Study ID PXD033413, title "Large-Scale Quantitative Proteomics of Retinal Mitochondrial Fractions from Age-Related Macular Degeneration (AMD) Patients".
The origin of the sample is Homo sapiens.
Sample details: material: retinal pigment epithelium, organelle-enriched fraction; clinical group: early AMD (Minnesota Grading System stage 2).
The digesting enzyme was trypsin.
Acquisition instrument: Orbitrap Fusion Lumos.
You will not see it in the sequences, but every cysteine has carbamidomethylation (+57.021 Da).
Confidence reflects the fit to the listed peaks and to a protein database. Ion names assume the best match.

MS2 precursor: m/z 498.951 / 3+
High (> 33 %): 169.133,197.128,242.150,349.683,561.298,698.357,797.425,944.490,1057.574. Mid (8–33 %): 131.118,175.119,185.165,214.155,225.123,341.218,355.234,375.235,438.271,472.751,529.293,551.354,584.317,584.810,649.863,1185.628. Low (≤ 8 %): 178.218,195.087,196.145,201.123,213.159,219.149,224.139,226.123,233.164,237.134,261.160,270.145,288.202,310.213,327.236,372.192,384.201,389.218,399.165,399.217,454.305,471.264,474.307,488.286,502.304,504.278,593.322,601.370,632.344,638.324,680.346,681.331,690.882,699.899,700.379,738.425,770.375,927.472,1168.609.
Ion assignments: 169.133 a2; 698.357 y6; 944.490 y8; 561.298 y5; 242.150 internal LQ; 1057.574 y9; 197.128 b2; 797.425 y7; 349.683 y6++; 584.810 y10-NH3++; 649.863 y11++; 355.234 internal LQI; 175.119 y1; 341.218 internal VLQ; 529.293 y9++; 214.155 internal LQ-CO; 438.271 b4; 375.235 y3; 472.751 y8++; 584.317 y10-H2O++; 1185.628 y10; 185.165 internal VL-CO; 551.354 b5; 310.213 b3; 593.322 y10++; 399.217 y7++; 504.278 y4; 213.159 internal VL; 389.218 internal QIF; 261.160 internal IF; 681.331 y6-NH3; 1168.609 y10-NH3; 233.164 internal IF-CO; 502.304 internal LQIF; 201.123 internal SL; 454.305 internal VLQI; 288.202 y2; 488.286 internal QIFV; 237.134 internal VH; 927.472 y8-NH3; 384.201 internal FVH; 195.087 internal HG; 680.346 y6-H2O; 690.882 y12-NH3++
Call: PVLQIFVHGESLR
Est. probability: 99%
Runners-up: -
Molecular formula: C69H111N19O18; Theoretical neutral mass: 1493.8354 Da; Protein match: Long-chain-fatty-acid--CoA ligase 5 (ACSL5, Q9ULC5); Neutral mass: 1493.831 Da; Termini: one end was not made by the enzyme; Order not shown by the fragments: P1-V2